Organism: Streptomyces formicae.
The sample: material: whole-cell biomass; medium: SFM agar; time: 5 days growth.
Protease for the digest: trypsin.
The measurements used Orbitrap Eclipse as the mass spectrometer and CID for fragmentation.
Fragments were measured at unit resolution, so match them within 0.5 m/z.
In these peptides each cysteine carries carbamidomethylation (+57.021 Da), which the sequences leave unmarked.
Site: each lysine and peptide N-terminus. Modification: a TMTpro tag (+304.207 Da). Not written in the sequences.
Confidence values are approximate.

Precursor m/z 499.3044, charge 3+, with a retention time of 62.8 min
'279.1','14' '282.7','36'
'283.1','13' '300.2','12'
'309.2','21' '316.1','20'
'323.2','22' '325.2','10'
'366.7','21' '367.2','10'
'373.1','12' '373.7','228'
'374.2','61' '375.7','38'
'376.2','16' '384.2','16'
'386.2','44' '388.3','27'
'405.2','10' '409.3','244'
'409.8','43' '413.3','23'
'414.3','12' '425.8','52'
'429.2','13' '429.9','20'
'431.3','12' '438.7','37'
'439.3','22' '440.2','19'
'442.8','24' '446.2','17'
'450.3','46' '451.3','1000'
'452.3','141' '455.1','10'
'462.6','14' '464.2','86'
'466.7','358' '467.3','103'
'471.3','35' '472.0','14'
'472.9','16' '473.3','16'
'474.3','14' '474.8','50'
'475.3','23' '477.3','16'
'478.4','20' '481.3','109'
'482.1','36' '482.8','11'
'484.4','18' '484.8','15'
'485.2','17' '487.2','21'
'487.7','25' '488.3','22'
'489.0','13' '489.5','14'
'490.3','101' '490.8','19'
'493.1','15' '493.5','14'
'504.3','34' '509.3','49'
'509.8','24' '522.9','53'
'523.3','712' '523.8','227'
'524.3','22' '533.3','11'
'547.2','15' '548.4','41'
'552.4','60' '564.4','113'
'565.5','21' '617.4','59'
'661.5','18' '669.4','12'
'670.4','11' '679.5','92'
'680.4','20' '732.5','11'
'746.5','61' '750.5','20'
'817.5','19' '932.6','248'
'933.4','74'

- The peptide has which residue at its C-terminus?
  Lysine, symbol K.

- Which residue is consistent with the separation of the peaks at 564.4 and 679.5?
  The difference is 115.1, which corresponds to aspartate (D), residue mass 115.0.

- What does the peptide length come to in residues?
  It has 8 residues.

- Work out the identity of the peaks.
  373.7 b4++, 375.7 y4++, 409.3 b5++, 451.3 y1+, 452.3 y1+ iso1, 466.7 b6++, 504.3 b2+, 523.3 b7++, 564.4 y2+, 565.5 y2+ iso1, 617.4 b3+, 679.5 y3+, 680.4 y3+ iso1, 746.5 b4+, 750.5 y4+, 932.6 b6+, 933.4 b6+ iso1

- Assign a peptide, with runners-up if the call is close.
  1) AQIEADIK (99%)

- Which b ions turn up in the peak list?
  b2, b3, b4, b5, b6 and b7.